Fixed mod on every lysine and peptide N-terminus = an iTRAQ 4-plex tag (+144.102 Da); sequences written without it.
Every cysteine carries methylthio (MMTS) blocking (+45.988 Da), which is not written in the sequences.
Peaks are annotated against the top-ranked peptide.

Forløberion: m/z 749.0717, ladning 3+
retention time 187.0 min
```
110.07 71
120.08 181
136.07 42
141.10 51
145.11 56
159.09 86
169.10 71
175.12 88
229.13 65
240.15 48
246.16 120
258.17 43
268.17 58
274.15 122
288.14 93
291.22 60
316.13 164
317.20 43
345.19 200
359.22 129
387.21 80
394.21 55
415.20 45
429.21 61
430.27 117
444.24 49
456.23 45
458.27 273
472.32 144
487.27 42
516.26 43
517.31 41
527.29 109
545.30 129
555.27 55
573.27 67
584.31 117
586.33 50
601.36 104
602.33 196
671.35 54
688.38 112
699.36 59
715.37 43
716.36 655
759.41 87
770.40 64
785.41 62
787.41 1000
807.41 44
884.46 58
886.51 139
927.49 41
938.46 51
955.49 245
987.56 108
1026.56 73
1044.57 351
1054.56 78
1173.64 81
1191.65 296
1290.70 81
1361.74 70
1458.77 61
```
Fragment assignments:
- y(1), 175.12
- y(2), 246.16
- y(4), 472.32
- y(5), 601.36
- y(7), 886.51
- y(8), 987.56
- y(9), 1044.57
- y(10), 1191.65
- y(11), 1290.70
- y(12), 1361.74
- b(1), 274.15
- b(2), 345.19
- b(3), 458.27
- b(4), 545.30
- b(5), 602.33
- b(6), 716.36
- b(7), 787.41
- b(8), 884.46
- b(9), 955.49
- b(10), 1054.56
- b(14), 1458.77
- y(2)-NH3, 229.13
- y(9)-H2O, 1026.56
- y(10)-H2O, 1173.64
- b(4)-H2O, 527.29
- b(5)-H2O, 584.31
- b(6)-NH3, 699.36
- b(9)-NH3, 938.46
- a(3), 430.27
- a(4), 517.31
- a(6), 688.38
- a(7), 759.41
- int. WE-CO, 288.14
- int. WE, 316.13
- int. WEI, 429.21
- imm(F), 120.08
- imm(W), 159.09
Suggested sequence: EALSGNAPAVFGTVWEIIAR (99%)
Mods: only the fixed ones | Calculated mass: 2244.2025 Da | Precursor error: -4.1 ppm | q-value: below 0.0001 | Species: Acidithiobacillus ferrooxidans | Observed mass: 2244.193 Da | Residues whose order the peaks leave open: none

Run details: Sample from Acidithiobacillus ferrooxidans ATCC 53993. Sample conditions: strain: ATCC 53993; material: cells; itraq mix: control (114), adapted to 100 mM CdSO4 (115), 60 min shock in 75 mM CdSO4 (116). Digestion of the proteins employed trypsin. The mass spectrometer was TripleTOF 5600.